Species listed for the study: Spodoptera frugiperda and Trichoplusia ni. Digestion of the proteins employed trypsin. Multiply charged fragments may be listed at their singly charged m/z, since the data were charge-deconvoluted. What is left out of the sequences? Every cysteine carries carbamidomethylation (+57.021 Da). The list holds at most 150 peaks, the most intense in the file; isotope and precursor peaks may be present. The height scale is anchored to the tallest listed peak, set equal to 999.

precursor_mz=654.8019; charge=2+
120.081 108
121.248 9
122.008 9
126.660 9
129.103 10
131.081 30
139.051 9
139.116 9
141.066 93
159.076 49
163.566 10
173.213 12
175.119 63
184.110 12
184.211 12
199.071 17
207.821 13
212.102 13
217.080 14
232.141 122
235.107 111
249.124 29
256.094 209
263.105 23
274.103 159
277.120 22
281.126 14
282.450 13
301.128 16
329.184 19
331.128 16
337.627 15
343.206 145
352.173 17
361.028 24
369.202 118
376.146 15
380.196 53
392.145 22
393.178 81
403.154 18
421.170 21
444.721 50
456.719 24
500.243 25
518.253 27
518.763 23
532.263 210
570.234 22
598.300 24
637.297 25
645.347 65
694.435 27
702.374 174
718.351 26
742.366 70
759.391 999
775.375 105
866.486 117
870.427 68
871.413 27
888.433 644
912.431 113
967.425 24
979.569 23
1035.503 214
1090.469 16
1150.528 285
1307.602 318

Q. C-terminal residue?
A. It is arginine (R).

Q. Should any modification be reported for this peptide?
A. No, there is none to report.

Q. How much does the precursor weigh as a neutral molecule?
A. 1307.589 Da, where the mass equals 2 times (m/z − 1.00728).

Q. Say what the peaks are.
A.
* 759.39 = y7
* 888.43 = y8
* 1150.53 = y10
* 1035.50 = y9
* 532.26 = y4
* 256.09 = b3-H2O
* 702.37 = y6
* 274.10 = b3
* 232.14 = y2
* 369.20 = y3
* 235.11 = int DF-CO
* 120.08 = immonium F
* 141.07 = b2-H2O
* 393.18 = a4
* 742.37 = y7-NH3
* 870.43 = y8-H2O
* 645.35 = y5
* 175.12 = y1
* 380.20 = y7++
* 444.72 = y8++
* 159.08 = b2
* 131.08 = a2
* 249.12 = int FE-CO
* 518.25 = y9++
* 871.41 = y8-NH3
* 263.11 = int DF
* 392.15 = int DFE
* 277.12 = int FE
* 421.17 = b4
* 352.17 = y3-NH3
* 199.07 = int TD-H2O
* 301.13 = int YH
* 217.08 = int TD

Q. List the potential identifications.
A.
- GTDFEGGIYHGR [0.99]

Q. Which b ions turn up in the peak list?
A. b2, b3 and b4.

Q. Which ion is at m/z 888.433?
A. The signal at m/z 888.433 corresponds to y8, namely the last 8 residues (EGGIYHGR), charge 1+.